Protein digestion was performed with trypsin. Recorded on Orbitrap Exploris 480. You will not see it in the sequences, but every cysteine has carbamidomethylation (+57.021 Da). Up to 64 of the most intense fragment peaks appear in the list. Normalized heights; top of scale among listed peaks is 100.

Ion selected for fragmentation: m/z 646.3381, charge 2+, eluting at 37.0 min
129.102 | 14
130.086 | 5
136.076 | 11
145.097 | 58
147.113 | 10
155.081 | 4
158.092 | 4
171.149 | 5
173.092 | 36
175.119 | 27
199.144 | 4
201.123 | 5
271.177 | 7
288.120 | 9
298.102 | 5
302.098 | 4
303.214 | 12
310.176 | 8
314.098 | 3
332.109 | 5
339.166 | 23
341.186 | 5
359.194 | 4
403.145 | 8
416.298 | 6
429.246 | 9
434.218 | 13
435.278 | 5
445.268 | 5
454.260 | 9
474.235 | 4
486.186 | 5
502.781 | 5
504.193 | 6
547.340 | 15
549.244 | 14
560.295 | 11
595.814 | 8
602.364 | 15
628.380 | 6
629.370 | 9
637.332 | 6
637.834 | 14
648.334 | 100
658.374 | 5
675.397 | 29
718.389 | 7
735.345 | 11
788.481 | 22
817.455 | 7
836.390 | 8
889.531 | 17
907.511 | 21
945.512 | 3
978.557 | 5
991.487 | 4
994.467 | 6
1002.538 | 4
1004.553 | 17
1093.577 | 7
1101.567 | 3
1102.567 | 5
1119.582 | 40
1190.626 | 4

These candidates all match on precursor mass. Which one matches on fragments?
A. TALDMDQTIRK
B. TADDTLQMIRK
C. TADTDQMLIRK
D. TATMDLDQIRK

Candidate B. Match counts for b and y ions: 8 for A, 18 for B, 13 for C and 8 for D.

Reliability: 0.99
Identified fragments:
- 129.102: y1-H2O
- 130.086: y1-NH3
- 145.097: a2
- 147.113: y1
- 155.081: b2-H2O
- 173.092: b2
- 288.120: b3
- 302.098: internal ADD
- 303.214: y2
- 314.098: internal DDT-H2O
- 332.109: internal DDT
- 403.145: b4
- 416.298: y3
- 445.268: y7++
- 474.235: internal TLQM
- 486.186: b5-H2O
- 502.781: y8++
- 504.193: b5
- 547.340: y4
- 560.295: y9++
- 595.814: y10++
- 637.332: p-H2O++
- 658.374: y5-NH3
- 675.397: y5
- 788.481: y6
- 889.531: y7
- 1004.553: y8
- 1101.567: y9-H2O
- 1119.582: y9
- 1190.626: y10